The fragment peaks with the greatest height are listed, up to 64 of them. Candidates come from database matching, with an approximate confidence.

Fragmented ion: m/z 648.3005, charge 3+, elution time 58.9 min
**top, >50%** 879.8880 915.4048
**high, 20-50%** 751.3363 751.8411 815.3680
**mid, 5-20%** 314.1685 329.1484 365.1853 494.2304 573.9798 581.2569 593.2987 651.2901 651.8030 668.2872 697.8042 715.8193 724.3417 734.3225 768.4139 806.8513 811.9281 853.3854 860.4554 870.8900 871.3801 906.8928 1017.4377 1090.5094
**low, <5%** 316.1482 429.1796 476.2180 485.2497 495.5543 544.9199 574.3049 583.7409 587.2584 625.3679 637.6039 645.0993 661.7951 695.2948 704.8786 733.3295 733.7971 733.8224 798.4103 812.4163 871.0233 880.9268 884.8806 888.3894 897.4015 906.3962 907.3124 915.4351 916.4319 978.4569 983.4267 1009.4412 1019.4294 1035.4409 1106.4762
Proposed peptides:
1) LAEQAERYEEMVESMK [0.99]
Mods: none | Monoisotopic mass: 1941.8812 Da | Precursor error: -0.8 ppm | Share of listed intensity explained: 70% | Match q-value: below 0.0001 | Measured neutral mass: 1941.880 Da
Fragment assignments:
| m/z | ion |
|---|---|
| 879.8880 | y14 2+ |
| 915.4048 | y15 2+ |
| 751.8411 | y12 2+ isotope |
| 815.3680 | y13 2+ |
| 751.3363 | y12 2+ |
| 593.2987 | y5 |
| 715.8193 | y11 2+ |
| 494.2304 | y4 |
| 871.3801 | y14-NH3 2+ |
| 870.8900 | y14-H2O 2+ |
| 365.1853 | y3 |
| 651.2901 | y10 2+ |
| 806.8513 | y13-NH3 2+ |
| 724.3417 | y6 |
| 853.3854 | y7 |
| 906.8928 | y15-NH3 2+ |
| 329.1484 | int. AEQ |
| 314.1685 | b3 |
| 1090.5094 | b9 |
| 485.2497 | int. QAER |
| 476.2180 | y4-H2O |
| 906.3962 | y15-H2O 2+ |
| 316.1482 | int. VES |
| 798.4103 | b7 |

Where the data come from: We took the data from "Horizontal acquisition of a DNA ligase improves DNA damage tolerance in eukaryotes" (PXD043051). The sample was sourced from Adineta vaga. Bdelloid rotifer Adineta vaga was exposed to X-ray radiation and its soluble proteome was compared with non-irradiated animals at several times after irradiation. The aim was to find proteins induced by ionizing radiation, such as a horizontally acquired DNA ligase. Experimental condition: material: whole animal soluble protein extract. Protease: trypsin. Which instrument? timsTOF Pro.